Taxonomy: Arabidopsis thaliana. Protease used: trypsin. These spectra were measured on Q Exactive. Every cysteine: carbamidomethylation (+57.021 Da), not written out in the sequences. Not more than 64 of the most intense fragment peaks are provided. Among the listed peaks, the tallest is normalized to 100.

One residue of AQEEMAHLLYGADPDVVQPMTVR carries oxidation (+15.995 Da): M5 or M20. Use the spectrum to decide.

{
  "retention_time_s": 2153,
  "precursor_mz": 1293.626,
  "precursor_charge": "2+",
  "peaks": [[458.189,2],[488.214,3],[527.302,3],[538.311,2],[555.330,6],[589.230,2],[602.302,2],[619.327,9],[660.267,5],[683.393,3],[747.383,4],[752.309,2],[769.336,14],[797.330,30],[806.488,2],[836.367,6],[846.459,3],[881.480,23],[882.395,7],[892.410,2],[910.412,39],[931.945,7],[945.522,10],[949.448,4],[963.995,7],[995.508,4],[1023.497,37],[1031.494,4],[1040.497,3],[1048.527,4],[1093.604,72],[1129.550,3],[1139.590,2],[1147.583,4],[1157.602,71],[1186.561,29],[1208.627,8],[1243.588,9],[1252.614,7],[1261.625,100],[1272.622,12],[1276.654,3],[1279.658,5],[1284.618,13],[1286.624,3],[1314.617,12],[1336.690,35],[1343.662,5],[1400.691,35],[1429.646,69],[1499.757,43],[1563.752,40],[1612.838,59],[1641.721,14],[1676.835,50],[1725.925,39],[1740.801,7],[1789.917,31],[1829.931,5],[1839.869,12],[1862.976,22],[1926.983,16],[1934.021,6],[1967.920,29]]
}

The modification sits at M20, so the peptide is AQEEMAHLLYGADPDVVQPM[Oxidation]TVR. The ions y10 at 1157.602, b13 at 1429.646 and y15 at 1676.835 fit M20 and not M5.

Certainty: almost certain
Peak identities:
619.327 y5
747.383 y6
846.459 y7
945.522 y8
1157.602 y10
1272.622 y11
1343.662 y12
1400.691 y13
1563.752 y14
1676.835 y15
1789.917 y16
1926.983 y17
963.995 y17^2+
1129.550 y20^2+
458.189 b4
589.230 b5
660.267 b6
797.330 b7
910.412 b8
1023.497 b9
1186.561 b10
1243.588 b11
1314.617 b12
1429.646 b13
1641.721 b15
1740.801 b16
1839.869 b17
1967.920 b18
555.330 y5-CH4SO
602.302 y5-NH3
1093.604 y10-CH4SO
1139.590 y10-H2O
1208.627 y11-CH4SO
1336.690 y13-CH4SO
1499.757 y14-CH4SO
1612.838 y15-CH4SO
1725.925 y16-CH4SO
1862.976 y17-CH4SO
1934.021 y18-CH4SO
892.410 b8-H2O
769.336 a7
1286.624 a12
1261.625 prec-CH4SO^2+
1284.618 prec-H2O^2+
527.302 HLLY internal